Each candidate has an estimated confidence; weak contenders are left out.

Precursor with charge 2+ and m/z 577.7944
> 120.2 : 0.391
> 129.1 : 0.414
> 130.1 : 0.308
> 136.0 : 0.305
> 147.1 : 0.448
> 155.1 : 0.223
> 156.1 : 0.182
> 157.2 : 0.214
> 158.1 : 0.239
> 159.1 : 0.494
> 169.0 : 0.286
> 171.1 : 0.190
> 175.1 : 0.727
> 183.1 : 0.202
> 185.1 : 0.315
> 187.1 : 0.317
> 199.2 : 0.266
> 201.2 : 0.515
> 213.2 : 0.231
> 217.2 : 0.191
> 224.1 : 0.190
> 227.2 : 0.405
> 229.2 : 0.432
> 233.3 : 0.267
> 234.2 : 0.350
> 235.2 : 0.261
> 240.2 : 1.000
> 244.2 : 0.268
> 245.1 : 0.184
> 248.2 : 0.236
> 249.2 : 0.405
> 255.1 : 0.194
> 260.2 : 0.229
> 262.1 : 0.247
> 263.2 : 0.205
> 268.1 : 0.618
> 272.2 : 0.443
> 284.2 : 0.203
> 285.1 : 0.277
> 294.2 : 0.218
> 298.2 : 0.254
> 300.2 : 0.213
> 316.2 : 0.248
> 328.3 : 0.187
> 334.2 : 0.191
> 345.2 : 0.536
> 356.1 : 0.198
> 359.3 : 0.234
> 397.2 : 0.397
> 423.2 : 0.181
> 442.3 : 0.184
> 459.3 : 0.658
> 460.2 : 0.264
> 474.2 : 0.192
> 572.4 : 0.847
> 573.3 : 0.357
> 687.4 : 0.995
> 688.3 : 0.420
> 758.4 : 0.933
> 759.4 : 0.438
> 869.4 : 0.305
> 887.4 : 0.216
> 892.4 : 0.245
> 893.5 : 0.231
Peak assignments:
y(1)-H2O	157.2
y(1)-NH3	158.1
b(2)	169.0
y(1)	175.1
a(3)	240.2
b(3)	268.1
y(3)	345.2
b(4)	397.2
y(4)-NH3	442.3
y(4)	459.3
y(4) 13C	460.2
y(5)	572.4
y(5) 13C	573.3
y(6)	687.4
y(6) 13C	688.3
y(7)	758.4
y(7) 13C	759.4
y(8)	887.4
Sequence: [Ammonia-loss]-QGVEADINGLR
Estimated confidence: 99%
Modifications: ammonia loss on the N-terminus; Calculated monoisotopic mass: 1153.5728 Da; Error: +1.3 ppm; Explained intensity: 42%; Backbone bonds with an ion: 8 of 10; Precursor neutral mass: 1153.574 Da; Residues the ladder does not order: Q1-G2, G9-L10

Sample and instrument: Sample species: Mus musculus. Spectra from Orbitrap Fusion Lumos. MS2 resolution: low (0.5 m/z tolerance).